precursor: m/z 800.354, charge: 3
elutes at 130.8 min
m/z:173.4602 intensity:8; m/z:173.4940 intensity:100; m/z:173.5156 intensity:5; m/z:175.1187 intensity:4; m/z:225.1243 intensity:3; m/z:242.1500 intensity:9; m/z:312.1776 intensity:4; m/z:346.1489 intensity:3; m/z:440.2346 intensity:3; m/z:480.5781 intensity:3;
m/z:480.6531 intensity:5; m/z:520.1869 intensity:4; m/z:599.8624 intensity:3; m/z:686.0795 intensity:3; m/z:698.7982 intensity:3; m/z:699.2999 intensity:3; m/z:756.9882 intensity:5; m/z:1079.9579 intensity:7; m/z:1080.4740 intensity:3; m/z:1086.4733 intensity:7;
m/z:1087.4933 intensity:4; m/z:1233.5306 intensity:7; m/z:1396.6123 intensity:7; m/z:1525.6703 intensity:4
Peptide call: LQMC[Carboxymethyl]NLLEYFC[Carboxymethyl]DQELQHR
Posterior probability: 90%
Also possible: none close
Mods: carboxymethylation on C4 and carboxymethylation on C11
Share of listed intensity explained: 26%
Backbone bonds with an ion: 7 of 17
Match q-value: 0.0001
Peak assignments: 175.1187: y1, 312.1776: y2, 440.2346: y3, 1086.4733: y8, 1233.5306: y9, 1396.6123: y10, 698.7982: y10++, 242.1500: b2, 225.1243: b2-NH3, 520.1869: internal-MC[Carboxymethyl]NL, 699.2999: y10++ 13C

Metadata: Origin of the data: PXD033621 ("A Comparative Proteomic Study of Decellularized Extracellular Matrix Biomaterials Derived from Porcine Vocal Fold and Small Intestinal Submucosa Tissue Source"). Origin (species): Sus scrofa. The sample: material: vocal fold; treatment: native (not decellularized). Protein cleavage by trypsin. Spectra were acquired on Orbitrap Fusion.